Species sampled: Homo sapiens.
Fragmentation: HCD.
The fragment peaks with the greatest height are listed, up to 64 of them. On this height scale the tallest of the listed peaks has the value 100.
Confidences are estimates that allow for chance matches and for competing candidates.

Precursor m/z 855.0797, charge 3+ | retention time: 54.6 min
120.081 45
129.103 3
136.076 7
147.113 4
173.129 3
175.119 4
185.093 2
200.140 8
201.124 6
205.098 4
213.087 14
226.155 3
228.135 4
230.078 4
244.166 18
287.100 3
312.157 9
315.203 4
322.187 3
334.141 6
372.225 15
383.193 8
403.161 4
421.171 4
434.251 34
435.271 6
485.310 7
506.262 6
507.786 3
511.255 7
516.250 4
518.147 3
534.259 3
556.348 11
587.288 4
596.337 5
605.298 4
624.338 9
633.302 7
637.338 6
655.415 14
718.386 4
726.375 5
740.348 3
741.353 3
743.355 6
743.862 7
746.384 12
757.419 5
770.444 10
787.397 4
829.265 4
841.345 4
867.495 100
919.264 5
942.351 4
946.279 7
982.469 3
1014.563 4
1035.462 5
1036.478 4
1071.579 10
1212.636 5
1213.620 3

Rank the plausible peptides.
FGESIASLDDLDNDGFPDVAIGAPK
ID confidence: 0.99
Runners-up: none

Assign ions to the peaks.
867.495 is y9, 120.081 is Imm-F, 434.251 is y9²⁺, 244.166 is y2, 372.225 is y4, 213.087 is int. PD, 655.415 is y7, 556.348 is y6, 770.444 is y8, 1071.579 is y11, 312.157 is int. PDV, 383.193 is int. PDVA, 485.310 is y5, 201.124 is int. SI, 334.141 is b3, 506.262 is a5, 1035.462 is b10, 147.113 is y1, 1014.563 is y10, 587.288 is b6-H2O, 205.098 is b2, 403.161 is b4-H2O, 230.078 is int. DN, 516.250 is b5-H2O, 605.298 is b6, 421.171 is b4, 787.397 is b8-H2O, 315.203 is y3, 173.129 is int. SI-CO, 226.155 is y2-H2O, 129.103 is y1-H2O, 507.786 is y10²⁺, 534.259 is b5, 287.100 is int. NDG, 185.093 is int. PD-CO

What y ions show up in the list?
y1, y2, y3, y4, y5, y6, y7, y8, y9, y10 and y11.

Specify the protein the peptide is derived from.
Integrin alpha-9 (ITGA9, Q13797), residues 364 to 388.

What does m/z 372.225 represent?
It is y4 at m/z 372.225: the last 4 residues (GAPK), charge 1+.